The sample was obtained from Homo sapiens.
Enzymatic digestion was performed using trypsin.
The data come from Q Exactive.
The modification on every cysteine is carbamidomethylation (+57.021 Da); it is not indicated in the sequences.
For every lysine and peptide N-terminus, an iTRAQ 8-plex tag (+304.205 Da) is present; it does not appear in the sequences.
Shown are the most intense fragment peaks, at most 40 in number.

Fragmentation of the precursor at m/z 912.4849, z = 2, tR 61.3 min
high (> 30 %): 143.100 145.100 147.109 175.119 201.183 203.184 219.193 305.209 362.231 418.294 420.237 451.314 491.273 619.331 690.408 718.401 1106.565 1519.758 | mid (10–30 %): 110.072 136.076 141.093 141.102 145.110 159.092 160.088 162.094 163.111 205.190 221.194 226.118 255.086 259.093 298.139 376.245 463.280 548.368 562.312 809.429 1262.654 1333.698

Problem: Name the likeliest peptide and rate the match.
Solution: GEAGVPAEFSIWTR, confident, 99%

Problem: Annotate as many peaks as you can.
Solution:
ion	m/z
y1	175.119
y6	809.429
y9	1106.565
y11	1262.654
y12	1333.698
b1	362.231
b2	491.273
b3	562.312
b4	619.331
b5	718.401
a2	463.280
a5	690.408
int. PAE	298.139
imm W	159.092
cleaved tag	305.209

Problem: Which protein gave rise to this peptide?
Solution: Filamin-B (FLNB, O75369), residues 2206 to 2219.

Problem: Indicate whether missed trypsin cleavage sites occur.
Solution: Missed cleavages: none.

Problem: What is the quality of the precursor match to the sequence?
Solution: m/z (calc) = 912.4833; error = +1.8 ppm.